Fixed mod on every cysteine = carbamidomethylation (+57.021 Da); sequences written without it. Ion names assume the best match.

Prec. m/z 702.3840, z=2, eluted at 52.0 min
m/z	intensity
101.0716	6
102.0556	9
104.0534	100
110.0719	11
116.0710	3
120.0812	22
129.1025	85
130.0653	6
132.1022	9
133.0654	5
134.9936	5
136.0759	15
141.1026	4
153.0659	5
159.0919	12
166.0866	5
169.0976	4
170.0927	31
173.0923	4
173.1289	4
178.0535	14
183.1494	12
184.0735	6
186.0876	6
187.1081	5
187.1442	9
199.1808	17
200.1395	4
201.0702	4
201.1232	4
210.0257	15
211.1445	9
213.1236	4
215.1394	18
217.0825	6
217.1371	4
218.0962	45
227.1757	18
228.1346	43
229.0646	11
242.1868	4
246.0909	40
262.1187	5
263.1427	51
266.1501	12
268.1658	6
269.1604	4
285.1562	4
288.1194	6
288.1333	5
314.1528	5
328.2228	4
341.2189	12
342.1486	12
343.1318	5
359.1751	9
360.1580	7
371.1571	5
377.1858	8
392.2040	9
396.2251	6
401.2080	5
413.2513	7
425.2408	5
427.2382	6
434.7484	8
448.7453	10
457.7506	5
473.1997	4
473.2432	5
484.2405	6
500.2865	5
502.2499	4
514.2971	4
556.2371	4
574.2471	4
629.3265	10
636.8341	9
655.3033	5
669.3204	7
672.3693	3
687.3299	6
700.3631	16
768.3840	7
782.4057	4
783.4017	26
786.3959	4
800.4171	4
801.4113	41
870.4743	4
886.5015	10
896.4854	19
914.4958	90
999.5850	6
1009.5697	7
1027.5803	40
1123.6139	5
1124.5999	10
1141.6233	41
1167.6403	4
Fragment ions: 101.07 Imm-Q, 102.06 Imm-E, 104.05 Imm-M, 132.10 y(1), 173.09 int. AT, 186.09 int. GQ, 187.14 int. TL-CO, 199.18 int. LL-CO, 200.14 int. LN-CO, 211.14 b(2)-NH3, 215.14 int. TL, 217.08 int. SE, 218.10 int. NM-CO, 227.18 int. LL, 228.13 int. LN, 246.09 int. NM, 263.14 y(2), 268.17 b(3)-NH3, 285.16 int. VGQ, 288.12 int. SEA, 328.22 int. TLL, 341.22 int. LLN, 359.18 y(3)-H2O, 360.16 y(3)-NH3, 377.19 y(3), 392.20 b(8)-H2O 2+, 396.23 b(4)-NH3, 401.21 b(8) 2+, 413.25 b(4), 448.75 b(9)-H2O 2+, 457.75 b(9) 2+, 473.24 y(4)-NH3, 500.29 b(5), 514.30 b(10) 2+, 629.33 b(6), 636.83 b(12) 2+, 672.37 a(7), 700.36 b(7), 783.40 b(8)-H2O, 801.41 b(8), 886.50 a(9), 896.49 b(9)-H2O, 914.50 b(9), 999.59 a(10), 1009.57 b(10)-H2O, 1027.58 b(10), 1123.61 b(11)-H2O, 1124.60 b(11)-NH3, 1141.62 b(11)
Best match: KVGQSEATLLNML, probability 99%
PTMs: none
Chemical formula: C60H106N16O20S
Calculated mass: 1402.7490 Da
Precursor error: +3.2 ppm
Matched intensity: 66%
Bonds covered: 9 of 12
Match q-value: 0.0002
Observed mass: 1402.753 Da
Residues the ladder does not order: K1-Q4

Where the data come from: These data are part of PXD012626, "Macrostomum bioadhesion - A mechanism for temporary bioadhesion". In terms of species, the sample is from Macrostomum lignano. Sample details: strain: DV1; material: tail tissue; extract: deglycosylated. Protease for the digest: Lys-N. Spectra were recorded on Q Exactive using HCD fragmentation.